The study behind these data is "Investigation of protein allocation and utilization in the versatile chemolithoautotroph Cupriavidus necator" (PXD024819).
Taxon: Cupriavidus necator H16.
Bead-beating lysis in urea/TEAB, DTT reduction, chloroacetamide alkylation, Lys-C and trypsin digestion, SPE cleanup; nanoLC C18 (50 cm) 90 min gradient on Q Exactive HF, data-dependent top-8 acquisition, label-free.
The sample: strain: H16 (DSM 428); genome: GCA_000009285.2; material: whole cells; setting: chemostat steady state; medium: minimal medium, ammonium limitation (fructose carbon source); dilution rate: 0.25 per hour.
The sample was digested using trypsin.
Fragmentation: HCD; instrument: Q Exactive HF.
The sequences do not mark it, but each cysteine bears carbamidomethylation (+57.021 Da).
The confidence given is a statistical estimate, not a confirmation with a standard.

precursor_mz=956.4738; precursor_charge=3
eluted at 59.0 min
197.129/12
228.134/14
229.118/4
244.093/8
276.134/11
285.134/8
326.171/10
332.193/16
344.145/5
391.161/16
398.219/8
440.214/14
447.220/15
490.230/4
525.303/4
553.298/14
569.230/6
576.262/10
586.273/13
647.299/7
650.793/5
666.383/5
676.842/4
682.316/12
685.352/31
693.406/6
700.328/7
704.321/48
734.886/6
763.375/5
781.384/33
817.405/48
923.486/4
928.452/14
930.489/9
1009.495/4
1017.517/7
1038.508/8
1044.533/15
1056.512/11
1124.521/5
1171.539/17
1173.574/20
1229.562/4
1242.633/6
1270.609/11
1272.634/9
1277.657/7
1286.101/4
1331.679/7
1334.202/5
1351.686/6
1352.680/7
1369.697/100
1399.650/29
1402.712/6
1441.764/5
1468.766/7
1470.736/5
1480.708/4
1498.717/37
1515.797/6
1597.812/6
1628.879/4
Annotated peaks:
197.129,int(VP)
228.134,int(NI)
229.118,int(VE)
244.093,int(QD)
276.134,int(FQ)
326.171,int(EVP)
332.193,y4
344.145,int(DVE)
391.161,int(FQD)
440.214,int(PVEN)
447.220,y5
490.230,int(VFQD)
553.298,int(PVENI)
569.230,b6
576.262,y6
586.273,b11(2+)
647.299,y7
666.383,int(PVENIL)
676.842,y14-NH3(2+)
682.316,b7
685.352,y14(2+)
700.328,b13(2+)
704.321,y8
734.886,y15(2+)
763.375,b8-H2O
781.384,b8
817.405,y9
928.452,b9
930.489,y10
1038.508,b10-H2O
1044.533,y11
1056.512,b10
1171.539,b11
1173.574,y12
1270.609,b12
1272.634,y13
1351.686,y14-H2O
1352.680,y14-NH3
1369.697,y14
1399.650,b13
1468.766,y15
1480.708,b14-H2O
1498.717,b14
1597.812,y16
Call: GSHTGELVFQDVEVPVENILGAEN[Deamidated]GGAK
Certainty: firm, 99%
PTMs: deamidation on N24; Bonds covered: 19 of 27; Source protein: Isovaleryl-CoA dehydrogenase, mitochondrial (ivd1, Q0KFA2); Organism: Cupriavidus necator; Observed mass: 2866.400 Da